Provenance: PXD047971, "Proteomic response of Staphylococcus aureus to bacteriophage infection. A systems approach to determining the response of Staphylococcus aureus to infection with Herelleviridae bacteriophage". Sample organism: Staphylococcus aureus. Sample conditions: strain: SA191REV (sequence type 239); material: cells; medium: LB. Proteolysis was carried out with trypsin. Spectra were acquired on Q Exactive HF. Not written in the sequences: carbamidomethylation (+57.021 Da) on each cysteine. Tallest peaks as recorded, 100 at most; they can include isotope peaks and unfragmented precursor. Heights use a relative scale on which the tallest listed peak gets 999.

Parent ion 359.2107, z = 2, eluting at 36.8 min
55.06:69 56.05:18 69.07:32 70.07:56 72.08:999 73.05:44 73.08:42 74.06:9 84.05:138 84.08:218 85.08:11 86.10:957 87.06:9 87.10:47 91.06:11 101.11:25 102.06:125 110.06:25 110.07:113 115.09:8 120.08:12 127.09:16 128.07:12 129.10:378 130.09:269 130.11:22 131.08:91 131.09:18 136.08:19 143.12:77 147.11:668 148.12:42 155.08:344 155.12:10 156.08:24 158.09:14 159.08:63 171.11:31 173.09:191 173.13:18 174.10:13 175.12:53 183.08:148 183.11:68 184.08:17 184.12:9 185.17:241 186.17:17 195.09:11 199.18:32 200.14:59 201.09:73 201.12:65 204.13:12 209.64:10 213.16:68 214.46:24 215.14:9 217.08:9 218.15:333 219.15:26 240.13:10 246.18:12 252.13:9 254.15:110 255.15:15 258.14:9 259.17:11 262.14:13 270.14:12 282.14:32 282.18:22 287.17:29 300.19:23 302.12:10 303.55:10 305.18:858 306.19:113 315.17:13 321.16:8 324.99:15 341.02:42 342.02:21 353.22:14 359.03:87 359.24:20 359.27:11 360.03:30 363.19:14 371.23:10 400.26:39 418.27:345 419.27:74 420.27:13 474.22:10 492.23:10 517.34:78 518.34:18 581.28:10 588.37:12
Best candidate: EAVISAK
ID confidence: 99%
PTMs: none
Calculated mass: 716.4069 Da
Bond coverage: 6 of 6
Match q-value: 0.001
Order not shown by the fragments: none
Fragment annotation: 72.08 -> immonium V | 73.08 -> immonium V+i | 84.05 -> immonium E-H2O | 84.08 -> immonium K-NH3 | 85.08 -> immonium K-NH3+i | 86.10 -> immonium L/I | 87.10 -> immonium L/I+i | 101.11 -> immonium K | 102.06 -> a1 | 129.10 -> y1-H2O | 130.09 -> y1-NH3 | 130.11 -> y1-H2O+i | 131.08 -> internal SA-CO | 131.09 -> y1-NH3+i | 143.12 -> internal AV-CO | 147.11 -> y1 | 148.12 -> y1+i | 159.08 -> internal SA | 171.11 -> internal AV | 173.09 -> a2 | 174.10 -> a2+i | 183.08 -> b2-H2O | 184.08 -> b2-H2O+i | 185.17 -> internal VI-CO | 186.17 -> internal VI-CO+i | 200.14 -> y2-H2O | 201.09 -> b2 | 201.12 -> y2-NH3 | 209.64 -> y4²⁺ | 213.16 -> internal VI | 218.15 -> y2 | 219.15 -> y2+i | 259.17 -> y5²⁺ | 282.14 -> b3-H2O | 282.18 -> internal VIS-H2O | 287.17 -> y3-H2O | 300.19 -> internal VIS | 305.18 -> y3 | 306.19 -> y3+i | 371.23 -> internal AVIS | 400.26 -> y4-H2O | 418.27 -> y4 | 419.27 -> y4+i | 420.27 -> y4+2i | 517.34 -> y5 | 518.34 -> y5+i | 588.37 -> y6